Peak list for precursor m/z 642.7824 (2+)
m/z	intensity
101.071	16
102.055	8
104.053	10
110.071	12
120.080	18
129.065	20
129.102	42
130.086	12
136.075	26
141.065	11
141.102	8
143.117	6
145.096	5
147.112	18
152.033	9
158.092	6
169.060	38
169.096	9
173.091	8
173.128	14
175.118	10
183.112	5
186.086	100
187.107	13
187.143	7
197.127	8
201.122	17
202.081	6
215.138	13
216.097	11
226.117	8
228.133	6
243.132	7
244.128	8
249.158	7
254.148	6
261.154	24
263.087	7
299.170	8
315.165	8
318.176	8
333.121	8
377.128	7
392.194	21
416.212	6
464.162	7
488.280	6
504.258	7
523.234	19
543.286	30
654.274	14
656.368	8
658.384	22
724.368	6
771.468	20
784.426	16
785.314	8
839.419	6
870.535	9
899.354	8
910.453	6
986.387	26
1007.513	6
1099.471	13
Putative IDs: {"GQLSNMMMMNK": 0.99}
PTMs: none
Chemical formula: C50H89N15O16S4
Monoisotopic mass: 1283.5495 Da
Mass error: +0.6 ppm
Matched intensity: 49%
Protein match: IQ motif containing GTPase activating protein 1 (IQGAP1, A0A671W2W0)
Position in protein: 1021-1031
Protein's organism: Sparus aurata
What each peak is: 101.071 (Imm-Q); 104.053 (Imm-M); 129.102 (y1-H2O); 130.086 (y1-NH3); 147.112 (y1); 158.092 (a2); 169.060 (b2-NH3); 186.086 (b2); 244.128 (y2-NH3); 261.154 (y2); 299.170 (b3); 315.165 (int LSN); 333.121 (int SNM); 377.128 (int NMM); 392.194 (y3); 464.162 (int SNMM); 523.234 (y4); 654.274 (y5); 785.314 (y6); 899.354 (y7); 986.387 (y8); 1099.471 (y9)

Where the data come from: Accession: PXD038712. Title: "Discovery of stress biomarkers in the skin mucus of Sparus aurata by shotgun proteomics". The sample analysed here came from Sparus aurata. Sample details: material: skin mucus; treatment: repeated net-handling. Proteolysis: trypsin. Instrument for these spectra: Q Exactive.